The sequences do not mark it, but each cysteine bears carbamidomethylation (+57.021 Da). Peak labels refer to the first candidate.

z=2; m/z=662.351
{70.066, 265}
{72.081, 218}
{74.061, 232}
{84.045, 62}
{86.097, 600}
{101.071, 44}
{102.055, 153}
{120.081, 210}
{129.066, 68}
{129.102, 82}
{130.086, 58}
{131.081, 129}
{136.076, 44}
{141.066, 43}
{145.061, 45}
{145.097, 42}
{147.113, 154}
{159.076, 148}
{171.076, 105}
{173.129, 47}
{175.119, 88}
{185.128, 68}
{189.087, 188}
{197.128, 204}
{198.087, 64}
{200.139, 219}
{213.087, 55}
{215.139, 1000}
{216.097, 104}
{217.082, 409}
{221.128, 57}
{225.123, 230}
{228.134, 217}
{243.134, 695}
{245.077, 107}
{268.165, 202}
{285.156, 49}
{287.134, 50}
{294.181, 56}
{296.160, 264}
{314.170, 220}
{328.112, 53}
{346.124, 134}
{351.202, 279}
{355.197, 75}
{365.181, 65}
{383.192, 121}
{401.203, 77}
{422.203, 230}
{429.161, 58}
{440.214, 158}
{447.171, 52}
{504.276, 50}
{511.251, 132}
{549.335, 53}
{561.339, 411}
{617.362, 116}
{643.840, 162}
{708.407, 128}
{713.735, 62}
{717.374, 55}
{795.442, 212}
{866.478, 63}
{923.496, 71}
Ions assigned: a2 = 215.139; b2 = 243.134; Imm-L/I = 86.097; y5 = 561.339; y3 = 351.202; Imm-P = 70.066; b3-H2O = 296.160; b2-H2O = 225.123; b3 = 314.170; y7 = 795.442; Imm-F = 120.081; internal-PIG = 268.165; b5-H2O = 440.214; y1 = 147.113; a1 = 102.055; internal-AS = 159.076; b6-H2O = 511.251; internal-AS-CO = 131.081; y6 = 708.407; b4-H2O = 383.192; internal-ASG = 216.097; y1-H2O = 129.102; b4 = 401.203; y9 = 923.496; internal-LA = 185.128; internal-GA = 129.066; internal-ASG-H2O = 198.087; y8 = 866.478; Imm-E-H2O = 84.045; y1-NH3 = 130.086; y2 = 294.181; internal-ASGA = 287.134; internal-SG = 145.061; internal-GA-CO = 101.071; internal-AS-H2O = 141.066
Peptide call: ELASGASFPIGFK (99%)
Elemental formula: C62H94N14O18
Intensity explained: 66%
Backbone bonds with an ion: 10 of 12
Protein match: Phospho-2-dehydro-3-deoxyheptonate aldolase (CNAG_01400, J9VJU9)
Protein's organism: Cryptococcus neoformans
Observed mass: 1322.687 Da

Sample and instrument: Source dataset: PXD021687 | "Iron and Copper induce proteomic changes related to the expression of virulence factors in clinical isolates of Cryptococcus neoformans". The sample comes from Cryptococcus neoformans VNI. Conditions of this sample: strain: clinical isolate 2807 (VNI); material: cytoplasmic protein extract of yeast cells; medium: minimal medium. Proteolytic enzyme: trypsin. Spectrometer: Q Exactive HF.